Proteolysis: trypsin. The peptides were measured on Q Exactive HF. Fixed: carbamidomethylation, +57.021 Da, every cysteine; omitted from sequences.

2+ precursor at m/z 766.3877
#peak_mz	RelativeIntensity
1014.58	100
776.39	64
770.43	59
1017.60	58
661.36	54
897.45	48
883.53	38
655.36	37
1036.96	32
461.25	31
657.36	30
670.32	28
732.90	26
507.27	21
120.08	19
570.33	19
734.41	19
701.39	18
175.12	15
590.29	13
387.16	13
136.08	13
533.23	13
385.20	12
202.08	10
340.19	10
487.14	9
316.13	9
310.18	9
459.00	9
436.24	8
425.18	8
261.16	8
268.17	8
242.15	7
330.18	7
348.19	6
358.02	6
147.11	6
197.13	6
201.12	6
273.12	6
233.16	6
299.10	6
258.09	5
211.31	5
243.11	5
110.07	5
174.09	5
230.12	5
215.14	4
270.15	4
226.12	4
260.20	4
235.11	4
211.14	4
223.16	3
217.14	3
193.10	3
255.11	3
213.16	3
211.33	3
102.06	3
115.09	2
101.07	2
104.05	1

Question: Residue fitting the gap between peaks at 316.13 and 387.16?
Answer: gap=71.03; residue=alanine (A); residue mass=71.04

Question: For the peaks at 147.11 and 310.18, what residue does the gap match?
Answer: The peaks are 163.07 apart, matching tyrosine (Y) with residue mass 163.06.

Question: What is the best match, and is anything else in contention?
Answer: NSNAMMLLSFLYK [99%]

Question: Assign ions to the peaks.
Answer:
- imm. M, 104.05
- imm. F, 120.08
- imm. Y, 136.08
- y1, 147.11
- a2, 174.09
- b2, 202.08
- internal-SNA-H2O, 255.11
- internal-SNA, 273.12
- b3-NH3, 299.10
- y2, 310.18
- b3, 316.13
- internal-LSF-H2O, 330.18
- internal-LSF, 348.19
- b4, 387.16
- y4, 570.33
- y5, 657.36
- y7, 883.53
- y8, 1014.58

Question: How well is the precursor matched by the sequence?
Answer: Compared with the calculated m/z (766.3860), the error amounts to +2.2 ppm.

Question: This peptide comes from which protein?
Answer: Mu1 adaptin (BN1205_083530, A0A0F7V451, Toxoplasma gondii), residues 76 to 88.